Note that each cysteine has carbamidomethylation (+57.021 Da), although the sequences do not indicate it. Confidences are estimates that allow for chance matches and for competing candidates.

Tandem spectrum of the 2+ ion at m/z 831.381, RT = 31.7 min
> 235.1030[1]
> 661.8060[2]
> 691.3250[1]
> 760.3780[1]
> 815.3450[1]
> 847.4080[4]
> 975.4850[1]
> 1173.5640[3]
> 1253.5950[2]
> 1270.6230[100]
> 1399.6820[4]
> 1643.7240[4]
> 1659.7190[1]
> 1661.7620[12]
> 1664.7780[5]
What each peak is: {"760.3780": "y6", "847.4080": "y7", "975.4850": "y8", "1173.5640": "y10", "1270.6230": "y11", "1399.6820": "y12", "815.3450": "b7", "1253.5950": "y11-NH3", "691.3250": "y12-H2O 2+", "235.1030": "a2", "1661.7620": "p"}
Assignment: DFEPPTQSDLDELR [90%]
Chemical formula: C71H108N18O28
Calculated monoisotopic mass: 1660.7580 Da
Matched intensity: 91%
Protein match: Isovaleryl-CoA dehydrogenase (PDIGIT_LOCUS2836, A0A9W4XFI0)
Measured neutral mass: 1660.747 Da
Order not fixed by the main ion series: D1-F2, P5-T6, D9-R14

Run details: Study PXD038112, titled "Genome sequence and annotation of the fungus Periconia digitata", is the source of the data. Derived from Periconia digitata. Recorded for this sample: strain: Y3 (CNCM I-4278); material: mycelium. The protein sample was treated with trypsin for digestion. Source instrument: timsTOF Pro.